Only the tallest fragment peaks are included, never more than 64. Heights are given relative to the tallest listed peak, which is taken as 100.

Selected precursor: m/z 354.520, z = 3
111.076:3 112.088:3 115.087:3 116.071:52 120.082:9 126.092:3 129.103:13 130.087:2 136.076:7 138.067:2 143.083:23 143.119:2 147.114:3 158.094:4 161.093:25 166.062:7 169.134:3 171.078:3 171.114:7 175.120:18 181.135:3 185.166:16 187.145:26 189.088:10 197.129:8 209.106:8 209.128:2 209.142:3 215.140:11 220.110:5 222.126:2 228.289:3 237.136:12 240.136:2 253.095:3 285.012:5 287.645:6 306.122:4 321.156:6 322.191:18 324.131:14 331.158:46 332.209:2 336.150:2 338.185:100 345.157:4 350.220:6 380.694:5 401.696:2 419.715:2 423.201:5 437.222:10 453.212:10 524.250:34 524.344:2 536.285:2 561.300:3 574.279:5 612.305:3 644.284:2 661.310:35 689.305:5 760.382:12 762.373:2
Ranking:
1) STLVHADYR [secure]
Modifications: none
Calculated mass: 1060.5302 Da
Backbone bonds with an ion: 7 of 8
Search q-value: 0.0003
Protein match: Ecdysteroid 22-phosphate (eck, Q0PCR8)
Position in protein: 232-240
Species: Bombyx mori
Neutral mass: 1060.538 Da
Interpreted peaks: 338.185: y2, 331.158: y5^2+, 661.310: y5, 524.250: y4, 187.145: internal-TL-28, 161.093: a2, 175.120: y1, 324.131: internal-HAD, 760.382: y6, 237.136: internal-VH, 215.140: internal-TL, 453.212: y3, 189.088: b2, 197.129: internal-TL-18, 209.106: internal-HA, 136.076: Imm-Y, 321.156: y2-17, 350.220: internal-LVH, 380.694: y6^2+, 423.201: internal-VHAD, 158.094: y1-17, 209.142: internal-VH-28, 171.078: b2-18, 112.088: Imm-R-17, 644.284: y5-17

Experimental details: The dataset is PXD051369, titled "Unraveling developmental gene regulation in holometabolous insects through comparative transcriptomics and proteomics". The sample was prepared from Bombyx mori. The sample: material: whole animal; time: egg, freshly laid (white); stage: egg. Enzyme: trypsin. Fragment spectra were generated by HCD and measured on Orbitrap Exploris 480.